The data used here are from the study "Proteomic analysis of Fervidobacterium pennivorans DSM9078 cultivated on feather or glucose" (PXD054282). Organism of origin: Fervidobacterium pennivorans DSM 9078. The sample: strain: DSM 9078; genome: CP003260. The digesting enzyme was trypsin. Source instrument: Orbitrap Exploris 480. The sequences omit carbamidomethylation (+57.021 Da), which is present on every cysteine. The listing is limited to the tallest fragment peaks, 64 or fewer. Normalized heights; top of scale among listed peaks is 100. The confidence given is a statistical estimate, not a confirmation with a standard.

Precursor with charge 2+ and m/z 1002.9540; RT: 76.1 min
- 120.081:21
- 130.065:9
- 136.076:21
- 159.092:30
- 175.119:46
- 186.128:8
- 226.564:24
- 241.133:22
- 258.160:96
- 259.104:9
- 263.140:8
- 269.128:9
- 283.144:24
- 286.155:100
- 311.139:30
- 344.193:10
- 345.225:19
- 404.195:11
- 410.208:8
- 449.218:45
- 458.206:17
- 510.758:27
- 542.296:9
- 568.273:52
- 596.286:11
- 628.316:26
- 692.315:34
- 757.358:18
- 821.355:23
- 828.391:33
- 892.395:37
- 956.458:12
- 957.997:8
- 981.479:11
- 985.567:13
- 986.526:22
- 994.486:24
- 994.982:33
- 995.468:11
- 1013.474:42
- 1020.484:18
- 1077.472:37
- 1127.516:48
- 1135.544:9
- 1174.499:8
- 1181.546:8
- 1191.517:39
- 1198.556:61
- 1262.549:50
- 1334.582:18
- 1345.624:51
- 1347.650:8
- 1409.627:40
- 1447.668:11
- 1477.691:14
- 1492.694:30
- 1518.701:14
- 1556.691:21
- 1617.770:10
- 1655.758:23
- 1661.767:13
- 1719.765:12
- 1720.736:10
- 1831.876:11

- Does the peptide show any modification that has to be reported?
  Yes, report oxidation on M16.

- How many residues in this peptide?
  The peptide has 17 residues.

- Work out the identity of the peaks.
  120.081 F immonium, 136.076 Y immonium, 159.092 W immonium, 175.119 y1, 258.160 a2, 263.140 internal VY, 283.144 internal YF-CO, 286.155 b2, 311.139 internal YF, 410.208 internal VYF, 449.218 b3, 458.206 internal YFF, 596.286 b4, 628.316 y6-CH4SO, 692.315 y6, 757.358 y7-CH4SO, 821.355 y7, 828.391 y8-CH4SO, 892.395 y8, 956.458 y9-CH4SO, 1013.474 y10-CH4SO, 1077.472 y10, 1127.516 y11-CH4SO, 1174.499 y11-NH3, 1191.517 y11, 1198.556 y12-CH4SO, 1262.549 y12, 1345.624 y13-CH4SO, 1409.627 y13, 1492.694 y14-CH4SO, 1556.691 y14, 1655.758 y15-CH4SO, 1719.765 y15

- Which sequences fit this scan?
  WVYFFANGQAEGNAQM(+15.99)R
Reliability: 99%

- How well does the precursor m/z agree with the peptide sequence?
  Since the calculated m/z is 1002.9547, the error works out to -0.7 ppm.

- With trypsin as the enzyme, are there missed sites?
  Count: 0.

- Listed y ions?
  y1, y6, y7, y8, y10, y11, y12, y13, y14 and y15.